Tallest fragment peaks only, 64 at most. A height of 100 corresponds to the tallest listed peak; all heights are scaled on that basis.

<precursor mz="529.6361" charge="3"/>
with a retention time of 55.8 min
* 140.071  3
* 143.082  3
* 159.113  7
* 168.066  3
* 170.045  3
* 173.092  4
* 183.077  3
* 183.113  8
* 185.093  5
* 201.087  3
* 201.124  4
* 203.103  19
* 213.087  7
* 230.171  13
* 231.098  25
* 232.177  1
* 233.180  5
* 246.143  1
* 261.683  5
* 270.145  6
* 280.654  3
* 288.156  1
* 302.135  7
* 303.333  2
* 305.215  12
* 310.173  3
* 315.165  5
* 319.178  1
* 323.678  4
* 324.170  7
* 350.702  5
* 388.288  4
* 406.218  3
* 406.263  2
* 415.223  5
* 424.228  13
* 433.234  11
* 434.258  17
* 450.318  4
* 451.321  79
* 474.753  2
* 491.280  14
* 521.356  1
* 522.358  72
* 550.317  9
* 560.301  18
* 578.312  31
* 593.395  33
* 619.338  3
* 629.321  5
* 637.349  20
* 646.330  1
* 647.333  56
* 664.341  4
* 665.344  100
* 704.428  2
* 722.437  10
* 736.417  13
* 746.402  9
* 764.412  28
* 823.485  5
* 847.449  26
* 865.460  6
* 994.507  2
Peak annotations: y1 at 451.32 | y2 at 522.36 | y2(2+) at 261.68 | y3 at 593.40 | y4 at 722.44 | y5 at 823.49 | b1 at 434.26 | b2 at 491.28 | b3 at 578.31 | b4 at 665.34 | b5 at 764.41 | b6 at 865.46 | b7 at 994.51 | y4-H2O at 704.43 | b3-H2O at 560.30 | b4-H2O at 647.33 | b5-H2O at 746.40 | b6-H2O at 847.45 | a1 at 406.26 | a3 at 550.32 | a4 at 637.35 | a5 at 736.42 | internal-AA at 143.08 | internal-EA-CO at 173.09 | internal-EA-H2O at 183.08 | internal-VT-H2O at 183.11 | internal-EA at 201.09 | internal-VT at 201.12 | internal-TE-CO at 203.10 | internal-TE-H2O at 213.09 | internal-TE at 231.10 | internal-SVT-H2O at 270.15 | internal-SVT at 288.16 | internal-TEA at 302.14 | intact tag at 305.22
Suggested sequence: (+304.21)-EGSSVTEAAK(+304.21)
Assignment confidence: high
PTMs: a TMTpro tag on the N-terminus and a TMTpro tag on K10 | Formula: C55[13C]14H117N13[15N]4O24 | Monoisotopic mass: 1585.8808 Da | Intensity explained: 84% | Bond coverage: 9 of 9 | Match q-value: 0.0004 | Precursor neutral mass: 1585.886 Da | Order taken from the database: none

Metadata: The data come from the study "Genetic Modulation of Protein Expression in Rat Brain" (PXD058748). The sample under study is from Rattus norvegicus. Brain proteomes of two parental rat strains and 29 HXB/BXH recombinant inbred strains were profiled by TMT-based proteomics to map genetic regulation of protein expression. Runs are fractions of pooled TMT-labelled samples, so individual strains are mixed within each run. Experimental condition: material: whole brain. Protein digestion was performed with trypsin. Instrument and fragmentation method: Orbitrap Fusion, HCD.